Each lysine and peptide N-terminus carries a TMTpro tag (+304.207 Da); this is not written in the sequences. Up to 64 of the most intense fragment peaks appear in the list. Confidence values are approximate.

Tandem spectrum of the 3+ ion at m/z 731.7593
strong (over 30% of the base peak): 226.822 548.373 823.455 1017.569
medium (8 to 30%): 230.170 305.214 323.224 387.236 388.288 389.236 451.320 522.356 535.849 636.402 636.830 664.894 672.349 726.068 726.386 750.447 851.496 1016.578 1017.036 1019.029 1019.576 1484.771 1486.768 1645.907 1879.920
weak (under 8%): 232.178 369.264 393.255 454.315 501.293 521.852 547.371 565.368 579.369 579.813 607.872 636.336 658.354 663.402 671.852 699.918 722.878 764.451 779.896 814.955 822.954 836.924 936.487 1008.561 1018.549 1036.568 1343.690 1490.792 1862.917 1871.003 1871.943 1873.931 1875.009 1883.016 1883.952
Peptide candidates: {"KLGYSGNTTDPK": "99%"}
Monoisotopic mass: 2192.2623 Da; Error: -2.8 ppm; Share of listed intensity explained: 38%; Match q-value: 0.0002; Stretches of unproven order: none
Annotation: 305.21 -> whole tag, 369.26 -> b1++, 451.32 -> y1, 454.32 -> b3++, 535.85 -> b4++, 548.37 -> y2, 579.37 -> b5++, 607.87 -> b6++, 663.40 -> y3, 664.89 -> b7++, 672.35 -> y10++, 764.45 -> y4, 814.96 -> b10-NH3++, 823.46 -> b10++, 1018.55 -> y7-H2O, 1036.57 -> y7, 1343.69 -> y10, 1645.91 -> b10

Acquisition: Digest: trypsin. Instrument = Orbitrap Fusion Lumos.